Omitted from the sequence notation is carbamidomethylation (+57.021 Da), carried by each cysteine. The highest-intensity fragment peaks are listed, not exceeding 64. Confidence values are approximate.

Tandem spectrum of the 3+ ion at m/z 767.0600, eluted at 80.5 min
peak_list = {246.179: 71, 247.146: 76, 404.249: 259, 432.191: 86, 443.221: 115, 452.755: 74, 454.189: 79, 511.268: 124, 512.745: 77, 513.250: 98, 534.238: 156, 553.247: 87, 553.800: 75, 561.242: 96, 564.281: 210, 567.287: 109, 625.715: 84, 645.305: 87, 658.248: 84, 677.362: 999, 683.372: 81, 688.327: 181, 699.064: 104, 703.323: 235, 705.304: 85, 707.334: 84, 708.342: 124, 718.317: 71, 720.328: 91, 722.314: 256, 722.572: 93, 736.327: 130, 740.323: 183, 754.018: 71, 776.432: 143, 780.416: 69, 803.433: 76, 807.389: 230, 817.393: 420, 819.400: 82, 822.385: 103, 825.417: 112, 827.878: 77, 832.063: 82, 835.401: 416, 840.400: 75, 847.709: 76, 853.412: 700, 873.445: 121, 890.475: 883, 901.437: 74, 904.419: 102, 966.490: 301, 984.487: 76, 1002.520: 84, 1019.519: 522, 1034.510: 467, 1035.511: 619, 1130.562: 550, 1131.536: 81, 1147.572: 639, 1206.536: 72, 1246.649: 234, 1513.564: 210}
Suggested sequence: VFAM(+15.99)SSTLISVQENVLCSAVK (0.99)
Modified residues: oxidation on M4
Molecular formula: C99H167N25O33S2
Monoisotopic mass: 2298.1600 Da
Explained intensity: 61%
Cleavages seen: 13 of 20
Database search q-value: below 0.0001
Residues the ladder does not order: V1-F2, A3-T7, S18-A19, V20-K21
Annotation: 246.179 [y2], 247.146 [b2], 404.249 [y4], 432.191 [int. LCSA], 534.238 [b5-H2O], 564.281 [y5], 677.362 [y6], 722.314 [b7-H2O], 740.323 [b7], 776.432 [y7], 780.416 [y14(2+)], 825.417 [a8], 835.401 [b8-H2O], 853.412 [b8], 873.445 [y8-NH3], 890.475 [y8], 966.490 [b9], 1019.519 [y9], 1035.511 [b10-H2O], 1130.562 [y10-NH3], 1147.572 [y10], 1246.649 [y11]

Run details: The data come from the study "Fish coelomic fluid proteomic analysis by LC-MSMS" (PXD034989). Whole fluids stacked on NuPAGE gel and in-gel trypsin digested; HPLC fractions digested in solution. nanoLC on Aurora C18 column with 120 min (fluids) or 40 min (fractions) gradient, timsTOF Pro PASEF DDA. The protease used was trypsin. The data come from timsTOF Pro.